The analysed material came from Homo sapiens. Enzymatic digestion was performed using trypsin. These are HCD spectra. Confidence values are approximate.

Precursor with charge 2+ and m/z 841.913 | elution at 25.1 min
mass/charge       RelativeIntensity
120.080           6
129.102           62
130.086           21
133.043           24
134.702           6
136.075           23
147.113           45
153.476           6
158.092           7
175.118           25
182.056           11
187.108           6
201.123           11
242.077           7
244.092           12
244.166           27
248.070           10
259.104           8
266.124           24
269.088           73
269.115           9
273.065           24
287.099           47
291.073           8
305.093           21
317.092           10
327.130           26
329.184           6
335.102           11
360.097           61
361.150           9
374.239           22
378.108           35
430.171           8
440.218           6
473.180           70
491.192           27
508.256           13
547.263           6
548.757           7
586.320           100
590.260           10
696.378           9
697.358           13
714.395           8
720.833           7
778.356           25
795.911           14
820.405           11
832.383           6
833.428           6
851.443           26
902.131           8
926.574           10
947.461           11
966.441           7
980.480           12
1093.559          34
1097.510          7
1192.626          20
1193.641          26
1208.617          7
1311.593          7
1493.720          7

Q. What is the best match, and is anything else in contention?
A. (carb)-SC(cam)SLVLEHQPDNIK - 0.99

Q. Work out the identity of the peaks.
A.
y5+ 586.320
b4-H2O+ 473.180
y1-H2O+ 129.102
b3-H2O+ 360.097
y1+ 147.113
b3+ 378.108
y9+ 1093.559
b4+ 491.192
y7+ 851.443
internal PDN 327.130
internal HQ 266.124
b2-H2O+ 273.065
C(cam) immonium 133.043
y3+ 374.239
y1-NH3+ 130.086
y10+ 1192.626
y6-NH3+ 697.358
y8+ 980.480
internal SL 201.123
internal C(cam)S 248.070
b5+ 590.260
y6-H2O+ 696.378
b2+ 291.073
b9+ 1097.510
y7-H2O+ 833.428
b7+ 832.383

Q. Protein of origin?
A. Peptidyl-prolyl cis-trans isomerase FKBP8 (FKBP8, Q14318), residues 294 to 307.

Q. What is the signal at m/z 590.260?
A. m/z 590.260 corresponds to b5+, i.e. the first 5 residues (SCSLV), charge 1+.

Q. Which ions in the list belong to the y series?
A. y1, y3, y5, y7, y8, y9 and y10.